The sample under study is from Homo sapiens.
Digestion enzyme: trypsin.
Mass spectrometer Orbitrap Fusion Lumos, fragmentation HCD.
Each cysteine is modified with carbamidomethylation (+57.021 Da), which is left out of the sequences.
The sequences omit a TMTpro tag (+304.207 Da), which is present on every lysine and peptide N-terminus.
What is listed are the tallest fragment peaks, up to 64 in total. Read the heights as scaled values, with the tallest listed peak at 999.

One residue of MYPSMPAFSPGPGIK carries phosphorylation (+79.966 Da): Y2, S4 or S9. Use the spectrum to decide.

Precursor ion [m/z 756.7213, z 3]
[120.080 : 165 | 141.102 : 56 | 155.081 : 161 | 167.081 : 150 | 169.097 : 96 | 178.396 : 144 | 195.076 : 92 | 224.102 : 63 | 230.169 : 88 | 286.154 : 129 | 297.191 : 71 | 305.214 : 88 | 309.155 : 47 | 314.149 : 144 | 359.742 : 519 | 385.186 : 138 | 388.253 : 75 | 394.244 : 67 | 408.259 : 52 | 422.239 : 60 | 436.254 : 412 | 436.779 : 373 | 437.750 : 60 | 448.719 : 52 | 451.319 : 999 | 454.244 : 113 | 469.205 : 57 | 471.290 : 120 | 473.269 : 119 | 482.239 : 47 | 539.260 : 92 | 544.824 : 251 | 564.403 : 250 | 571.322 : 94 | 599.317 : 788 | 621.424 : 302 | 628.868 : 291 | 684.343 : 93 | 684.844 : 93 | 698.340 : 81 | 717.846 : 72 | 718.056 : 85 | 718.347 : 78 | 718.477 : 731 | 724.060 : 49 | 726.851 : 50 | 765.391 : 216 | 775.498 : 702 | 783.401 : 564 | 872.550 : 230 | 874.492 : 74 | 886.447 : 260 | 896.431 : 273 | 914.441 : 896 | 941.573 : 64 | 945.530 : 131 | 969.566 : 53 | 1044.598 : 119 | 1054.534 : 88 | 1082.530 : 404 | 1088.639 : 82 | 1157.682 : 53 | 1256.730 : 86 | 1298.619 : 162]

The site is S9, that is, MYPSMPAFS[+79.9663]PGPGIK. The site that agrees with b4 at 783.401, b5 at 914.441 and b7 at 1082.530 is S9 and not S4. Compatible with b2 at 599.317, b4 at 783.401 and b5 at 914.441: S9. Not compatible: Y2.

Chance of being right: 0.99
Assigned peaks:
- 451.319: y1
- 564.403: y2
- 621.424: y3
- 718.477: y4
- 359.742: y4++
- 775.498: y5
- 388.253: y5++
- 872.550: y6
- 436.779: y6++
- 436.254: b1
- 599.317: b2
- 783.401: b4
- 914.441: b5
- 1082.530: b7
- 941.573: y7-H3PO4
- 471.290: y7-H3PO4++
- 1088.639: y8-H3PO4
- 544.824: y8-H3PO4++
- 1256.730: y10-H3PO4
- 628.868: y10-H3PO4++
- 765.391: b4-H2O
- 896.431: b5-H2O
- 1298.619: b9-H3PO4
- 408.259: a1
- 571.322: a2
- 886.447: a5
- 1054.534: a7
- 724.060: prec-H3PO4+++
- 141.102: int PA-CO
- 155.081: int PG
- 169.097: int PA
- 309.155: int PGPG
- 422.239: int PGPGI
- 120.080: immonium F
- 305.214: cleaved tag